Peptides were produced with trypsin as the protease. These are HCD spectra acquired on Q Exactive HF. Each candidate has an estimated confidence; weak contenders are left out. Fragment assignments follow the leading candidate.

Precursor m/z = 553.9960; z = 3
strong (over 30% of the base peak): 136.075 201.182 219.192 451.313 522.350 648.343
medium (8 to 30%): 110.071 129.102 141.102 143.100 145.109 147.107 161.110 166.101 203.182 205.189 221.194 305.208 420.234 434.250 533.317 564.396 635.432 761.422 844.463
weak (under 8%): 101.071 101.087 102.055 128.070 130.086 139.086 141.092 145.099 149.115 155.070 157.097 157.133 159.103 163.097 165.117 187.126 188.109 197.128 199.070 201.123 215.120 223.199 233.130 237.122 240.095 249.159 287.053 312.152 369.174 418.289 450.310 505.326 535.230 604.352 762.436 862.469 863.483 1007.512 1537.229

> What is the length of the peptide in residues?
Residues: 9.

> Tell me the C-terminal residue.
Lysine (K).

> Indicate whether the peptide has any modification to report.
Yes, the peptide carries an iTRAQ 8-plex tag on the N-terminus and an iTRAQ 8-plex tag on K9.

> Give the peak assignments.
E immonium 102.06 | Y immonium 136.08 | whole tag 305.21 | b1 434.25 | y1 451.31 | a2 505.33 | y2 522.35 | b2 533.32 | y3 635.43 | b3 648.34 | b4 761.42 | b5-H2O 844.46 | b5 862.47

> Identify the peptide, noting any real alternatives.
(+304.21)-EVDLTYIAK(+304.21), probability 0.99

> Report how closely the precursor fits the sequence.
m/z calculated: 553.9974. Resulting error: -2.6 ppm.

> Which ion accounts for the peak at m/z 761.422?
Ion: b4. m/z: 761.422. Corresponds to the first 4 residues (EVDL), charge 1+.